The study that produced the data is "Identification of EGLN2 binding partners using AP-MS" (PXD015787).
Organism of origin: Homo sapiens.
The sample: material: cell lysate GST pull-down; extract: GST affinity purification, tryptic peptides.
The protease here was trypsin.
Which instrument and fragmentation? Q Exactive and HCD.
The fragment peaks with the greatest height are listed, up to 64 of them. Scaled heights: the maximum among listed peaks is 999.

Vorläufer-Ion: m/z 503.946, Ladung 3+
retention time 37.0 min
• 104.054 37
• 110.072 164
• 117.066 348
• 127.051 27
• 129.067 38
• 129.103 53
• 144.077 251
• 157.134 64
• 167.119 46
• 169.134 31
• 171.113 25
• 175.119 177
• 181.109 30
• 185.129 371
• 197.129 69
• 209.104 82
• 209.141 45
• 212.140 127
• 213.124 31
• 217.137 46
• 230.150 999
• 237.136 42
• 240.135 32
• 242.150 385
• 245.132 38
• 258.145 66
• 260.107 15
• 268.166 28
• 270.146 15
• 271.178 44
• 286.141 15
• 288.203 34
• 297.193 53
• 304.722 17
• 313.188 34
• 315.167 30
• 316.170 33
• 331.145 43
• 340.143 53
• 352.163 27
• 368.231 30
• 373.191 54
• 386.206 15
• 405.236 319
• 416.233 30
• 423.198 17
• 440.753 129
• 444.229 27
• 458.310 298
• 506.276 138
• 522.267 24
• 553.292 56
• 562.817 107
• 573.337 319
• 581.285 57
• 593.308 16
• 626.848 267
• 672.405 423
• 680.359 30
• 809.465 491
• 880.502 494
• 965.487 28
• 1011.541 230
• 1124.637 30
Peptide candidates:
- (+57.02)-SIGALMAHVDAVIR (likely)
Neutral mass: 1508.816 Da
Peak annotations: 104.054 (imm. M), 110.072 (imm. H), 117.066 (a1), 129.067 (int GA), 157.134 (int AL-CO), 171.113 (int IG), 175.119 (y1), 181.109 (int AH-CO), 185.129 (int AL), 209.104 (int AH), 209.141 (int HV-CO), 217.137 (int LM-CO), 230.150 (a2), 237.136 (int HV), 240.135 (b2-H2O), 242.150 (int IGA), 245.132 (int LM), 258.145 (b2), 271.178 (y2-NH3), 286.141 (int VDA), 288.203 (y2), 315.167 (b3), 316.170 (int ALM), 340.143 (int MAH), 352.163 (int HVD), 373.191 (int GALM), 386.206 (b4), 405.236 (y7²⁺), 423.198 (int AHVD), 440.753 (y8²⁺), 458.310 (y4), 506.276 (y9²⁺), 562.817 (y10²⁺), 573.337 (y5), 626.848 (y12²⁺), 672.405 (y6), 809.465 (y7), 880.502 (y8), 1011.541 (y9), 1124.637 (y10)